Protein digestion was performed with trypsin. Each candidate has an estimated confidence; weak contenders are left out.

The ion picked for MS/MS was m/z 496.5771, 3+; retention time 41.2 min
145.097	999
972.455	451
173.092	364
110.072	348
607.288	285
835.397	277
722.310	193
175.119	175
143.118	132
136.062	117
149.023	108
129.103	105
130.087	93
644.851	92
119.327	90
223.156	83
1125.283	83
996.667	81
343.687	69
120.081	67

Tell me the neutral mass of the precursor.
A neutral mass of 1486.709 Da follows from (m/z − 1.00728) × 3.

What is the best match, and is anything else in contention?
TALTEHLDTMAER
Est. probability: 0.99

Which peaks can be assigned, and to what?
145.097: a2 | 972.455: y8 | 173.092: b2 | 110.072: Imm-H | 607.288: y5 | 835.397: y7 | 722.310: y6 | 175.119: y1

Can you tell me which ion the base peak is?
The peak at m/z 145.097 belongs to a2, i.e. the first 2 residues (TA), charge 1+, minus CO.

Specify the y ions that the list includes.
y1, y5, y6, y7 and y8.

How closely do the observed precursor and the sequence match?
Calc. m/z 496.5768, error +0.6 ppm.